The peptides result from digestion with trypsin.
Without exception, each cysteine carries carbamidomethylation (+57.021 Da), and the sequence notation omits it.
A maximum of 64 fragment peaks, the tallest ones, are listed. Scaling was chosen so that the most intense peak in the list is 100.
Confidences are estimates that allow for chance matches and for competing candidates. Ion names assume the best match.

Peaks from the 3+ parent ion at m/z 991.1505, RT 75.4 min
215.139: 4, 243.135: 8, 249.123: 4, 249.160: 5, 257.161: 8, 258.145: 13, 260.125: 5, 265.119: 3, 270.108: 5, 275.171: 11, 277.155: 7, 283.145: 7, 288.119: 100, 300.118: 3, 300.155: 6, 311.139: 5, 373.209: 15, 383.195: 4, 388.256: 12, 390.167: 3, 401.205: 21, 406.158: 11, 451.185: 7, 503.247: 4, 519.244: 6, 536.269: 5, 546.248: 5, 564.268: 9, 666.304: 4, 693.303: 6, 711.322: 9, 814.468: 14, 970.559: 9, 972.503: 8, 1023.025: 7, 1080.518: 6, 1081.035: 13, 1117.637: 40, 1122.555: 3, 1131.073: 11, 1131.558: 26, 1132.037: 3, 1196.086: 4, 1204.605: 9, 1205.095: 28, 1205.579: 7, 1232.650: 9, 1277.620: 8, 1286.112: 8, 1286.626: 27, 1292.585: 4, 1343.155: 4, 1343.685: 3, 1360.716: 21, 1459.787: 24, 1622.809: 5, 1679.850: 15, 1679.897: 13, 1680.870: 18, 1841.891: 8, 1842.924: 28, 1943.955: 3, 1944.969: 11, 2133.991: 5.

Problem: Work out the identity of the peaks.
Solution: {"215.139": "int. EI-CO", "243.135": "int. EI", "249.123": "int. FT", "249.160": "int. IY-CO", "257.161": "y2-H2O", "258.145": "y2-NH3", "260.125": "a3", "265.119": "int. TY", "270.108": "b3-H2O", "275.171": "y2", "277.155": "int. IY", "283.145": "int. YF-CO", "288.119": "b3", "300.155": "int. GEI", "311.139": "int. YF", "373.209": "a4", "383.195": "b4-H2O", "388.256": "y3", "401.205": "b4", "536.269": "a5", "546.248": "b5-H2O", "564.268": "b5", "711.322": "b6", "814.468": "y7", "970.559": "y8", "972.503": "y16++", "1023.025": "y17++", "1080.518": "y18++", "1117.637": "y9", "1122.555": "y19-NH3++", "1131.073": "y19++", "1196.086": "y20-NH3++", "1204.605": "y20++", "1232.650": "y10", "1277.620": "y21-NH3++", "1286.112": "y21++", "1292.585": "b11", "1343.685": "y11-NH3", "1360.716": "y11", "1459.787": "y12", "1679.897": "y14", "1842.924": "y15", "1943.955": "y16"}

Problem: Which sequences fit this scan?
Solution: TGEIYFTDTTYGYVQDFRPETVIQK, probability 0.99

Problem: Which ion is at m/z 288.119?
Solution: m/z 288.119 = b3; the first 3 residues (TGE), charge 1+.